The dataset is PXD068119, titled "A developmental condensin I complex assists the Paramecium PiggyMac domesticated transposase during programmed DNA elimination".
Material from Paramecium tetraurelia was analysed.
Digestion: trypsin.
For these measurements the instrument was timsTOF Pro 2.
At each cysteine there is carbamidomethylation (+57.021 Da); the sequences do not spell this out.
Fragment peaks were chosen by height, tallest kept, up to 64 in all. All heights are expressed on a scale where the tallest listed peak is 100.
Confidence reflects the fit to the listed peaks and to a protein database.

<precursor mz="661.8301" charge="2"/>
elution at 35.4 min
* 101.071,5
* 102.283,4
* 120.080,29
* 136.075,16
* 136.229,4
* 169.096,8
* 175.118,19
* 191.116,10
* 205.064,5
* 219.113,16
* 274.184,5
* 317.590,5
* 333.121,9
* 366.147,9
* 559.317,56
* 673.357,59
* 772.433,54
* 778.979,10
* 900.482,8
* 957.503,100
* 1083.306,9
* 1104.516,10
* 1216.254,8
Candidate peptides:
1. FAM(ox)GQVNPSSLR	very high, 99%
PTMs: oxidation on M3
Chemical formula: C56H91N17O18S
Calculated monoisotopic mass: 1321.6449 Da
Mass error: +0.6 ppm
Cleavages seen: 7 of 11
Precursor neutral mass: 1321.646 Da
Stretches of unproven order: F1-A2, P8-L11
Fragment matches: immonium Q (101.071); immonium F (120.080); y1 (175.118); a2 (191.116); internal M(ox)G (205.064); b2 (219.113); internal M(ox)GQ (333.121); b3 (366.147); y5 (559.317); y6 (673.357); y7 (772.433); y8 (900.482); y9 (957.503)